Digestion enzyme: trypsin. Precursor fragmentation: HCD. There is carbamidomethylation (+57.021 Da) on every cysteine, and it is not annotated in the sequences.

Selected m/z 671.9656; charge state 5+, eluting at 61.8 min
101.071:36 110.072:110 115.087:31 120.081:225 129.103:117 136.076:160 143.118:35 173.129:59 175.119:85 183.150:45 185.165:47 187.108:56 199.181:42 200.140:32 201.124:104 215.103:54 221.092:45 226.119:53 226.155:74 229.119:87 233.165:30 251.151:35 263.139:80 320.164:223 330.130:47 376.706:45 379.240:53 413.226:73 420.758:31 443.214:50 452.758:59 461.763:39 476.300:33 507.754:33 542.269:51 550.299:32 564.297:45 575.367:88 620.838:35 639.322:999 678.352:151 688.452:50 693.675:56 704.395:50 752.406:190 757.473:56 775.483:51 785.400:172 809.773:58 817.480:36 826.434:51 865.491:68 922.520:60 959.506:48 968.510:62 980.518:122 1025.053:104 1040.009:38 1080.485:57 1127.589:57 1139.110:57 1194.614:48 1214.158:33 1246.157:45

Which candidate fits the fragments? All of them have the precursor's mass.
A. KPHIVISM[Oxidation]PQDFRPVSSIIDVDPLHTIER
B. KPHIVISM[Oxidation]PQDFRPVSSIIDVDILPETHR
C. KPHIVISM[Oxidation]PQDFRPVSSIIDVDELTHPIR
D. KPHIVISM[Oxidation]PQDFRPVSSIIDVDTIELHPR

The answer is KPHIVISM[Oxidation]PQDFRPVSSIIDVDILPETHR, option B.

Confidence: near certain
Peak identities: 175.119 is y1, 413.226 is y3, 542.269 is y4, 639.322 is y5, 320.164 is y5^2, 752.406 is y6, 376.706 is y6^2, 865.491 is y7, 980.518 is y8, 1194.614 is y10, 226.155 is b2, 476.300 is b4, 575.367 is b5, 688.452 is b6, 775.483 is b7, 922.520 is b8, 461.763 is b8^2, 968.510 is b17^2, 1025.053 is b18^2, 1139.110 is b20^2, 1246.157 is b22^2, 757.473 is b7-H2O, 379.240 is b7-H2O^2, 452.758 is b8-H2O^2, 959.506 is b17-H2O^2, 173.129 is internal IS-CO, 187.108 is internal VS, 201.124 is internal IS, 215.103 is internal DV, 226.119 is internal PQ, 229.119 is internal ID, 251.151 is internal HI, 330.130 is internal DVD, 443.214 is internal IDVD, 101.071 is imm(Q), 110.072 is imm(H), 120.081 is imm(F)